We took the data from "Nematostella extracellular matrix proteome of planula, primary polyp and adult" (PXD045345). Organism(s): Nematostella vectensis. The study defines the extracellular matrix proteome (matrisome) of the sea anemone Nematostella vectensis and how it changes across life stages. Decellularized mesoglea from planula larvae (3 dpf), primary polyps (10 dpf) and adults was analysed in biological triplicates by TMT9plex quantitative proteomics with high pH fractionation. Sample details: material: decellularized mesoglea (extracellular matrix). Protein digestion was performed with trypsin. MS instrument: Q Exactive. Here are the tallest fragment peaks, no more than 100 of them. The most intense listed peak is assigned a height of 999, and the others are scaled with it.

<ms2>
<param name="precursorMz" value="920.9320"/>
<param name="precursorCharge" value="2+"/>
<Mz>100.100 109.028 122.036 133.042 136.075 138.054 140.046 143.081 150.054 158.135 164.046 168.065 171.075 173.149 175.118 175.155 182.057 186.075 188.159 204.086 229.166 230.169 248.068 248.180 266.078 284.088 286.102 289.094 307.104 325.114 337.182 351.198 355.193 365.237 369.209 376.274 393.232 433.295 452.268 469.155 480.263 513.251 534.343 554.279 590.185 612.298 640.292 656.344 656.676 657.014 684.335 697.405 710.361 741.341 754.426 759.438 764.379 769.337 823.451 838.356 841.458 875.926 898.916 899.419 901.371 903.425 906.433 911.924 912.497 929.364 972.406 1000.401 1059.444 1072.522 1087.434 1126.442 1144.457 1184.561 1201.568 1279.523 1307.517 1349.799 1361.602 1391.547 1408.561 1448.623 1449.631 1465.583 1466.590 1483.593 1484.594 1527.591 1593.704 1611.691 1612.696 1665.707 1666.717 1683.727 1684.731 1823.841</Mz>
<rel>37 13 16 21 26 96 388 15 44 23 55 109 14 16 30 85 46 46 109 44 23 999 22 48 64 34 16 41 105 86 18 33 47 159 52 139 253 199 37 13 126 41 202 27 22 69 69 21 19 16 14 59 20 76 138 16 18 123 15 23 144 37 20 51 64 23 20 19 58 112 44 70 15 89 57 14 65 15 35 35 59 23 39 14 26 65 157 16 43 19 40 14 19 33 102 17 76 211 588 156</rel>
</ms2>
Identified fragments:
376.274 y1 +K(+229.16)
433.295 y2 +G
534.343 y3 +T
697.405 y4 +Y
754.426 y5 +G
841.458 y6 +S
912.497 y7 +A
1072.522 y8 +C(+57.02)
1201.568 y9 +E
1361.602 y10 +C(+57.02)
1448.623 y11 +S
393.232 b1 +(+229.16)-Y
480.263 b2 +S
640.292 b3 +C(+57.02)
769.337 b4 +E
929.364 b5 +C(+57.02)
1000.401 b6 +A
1087.434 b7 +S
1144.457 b8 +G
1307.517 b9 +Y
1408.561 b10 +T
1465.583 b11 +G
823.451 y6-H2O
1126.442 b8-H2O
365.237 a1
452.268 a2
612.298 a3
741.341 a4
901.371 a5
972.406 a6
1059.444 a7
1279.523 a9
911.924 prec-H2O++
133.042 imm. C(cam)
136.075 imm. Y
230.169 cleaved tag
Best match: (+229.16)-YSC(+57.02)EC(+57.02)ASGYTGK(+229.16) (confidence 99%)
Modifications: a TMT 6/10/11-plex tag on the N-terminus, carbamidomethylation on C3, carbamidomethylation on C5 and a TMT 6/10/11-plex tag on K12
Formula: C72[13C]8H123N17[15N]2O26S2
Monoisotopic mass: 1839.8537 Da
Matched intensity: 50%
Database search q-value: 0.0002
From protein: EGF-like domain-containing protein (NEMVEDRAFT_v1g87929, A7RNQ6)
Residues whose order the peaks leave open: none